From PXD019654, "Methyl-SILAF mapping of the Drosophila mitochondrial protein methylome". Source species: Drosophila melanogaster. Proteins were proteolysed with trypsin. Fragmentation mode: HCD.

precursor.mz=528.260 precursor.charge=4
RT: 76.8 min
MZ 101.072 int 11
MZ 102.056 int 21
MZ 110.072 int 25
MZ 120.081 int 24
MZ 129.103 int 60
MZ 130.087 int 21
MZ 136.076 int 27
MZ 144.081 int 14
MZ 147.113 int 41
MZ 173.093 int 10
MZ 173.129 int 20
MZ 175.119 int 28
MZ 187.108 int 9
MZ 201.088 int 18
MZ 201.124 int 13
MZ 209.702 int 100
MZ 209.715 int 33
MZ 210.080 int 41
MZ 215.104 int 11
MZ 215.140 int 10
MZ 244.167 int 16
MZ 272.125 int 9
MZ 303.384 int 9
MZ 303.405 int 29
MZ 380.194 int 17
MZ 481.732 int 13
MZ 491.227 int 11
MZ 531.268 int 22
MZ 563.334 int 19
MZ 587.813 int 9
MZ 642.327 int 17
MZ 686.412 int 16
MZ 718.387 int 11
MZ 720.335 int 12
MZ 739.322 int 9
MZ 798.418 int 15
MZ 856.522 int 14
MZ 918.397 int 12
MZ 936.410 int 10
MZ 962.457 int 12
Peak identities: 147.113 -> y1 +K; 718.387 -> y7; 962.457 -> y9 +DE; 481.732 -> y9 2+; 531.268 -> y10 2+ +V; 587.813 -> y11 2+ +L; 380.194 -> b3 +LEH; 720.335 -> b7; 936.410 -> b9 +ES; 129.103 -> y1-H2O; 130.087 -> y1-NH3; 918.397 -> b9-H2O; 215.140 -> a2; 102.056 -> imm. E; 110.072 -> imm. H
Putative peptide: LEHPGGEESLVDEAGRDATK, probability 90%
Theoretical neutral mass: 2108.9974 Da
Bond coverage: 7 of 19
Neutral mass: 2109.011 Da
Order not shown by the fragments: L1-H3, P4-E7, E8-S9, D12-E13, A14-T19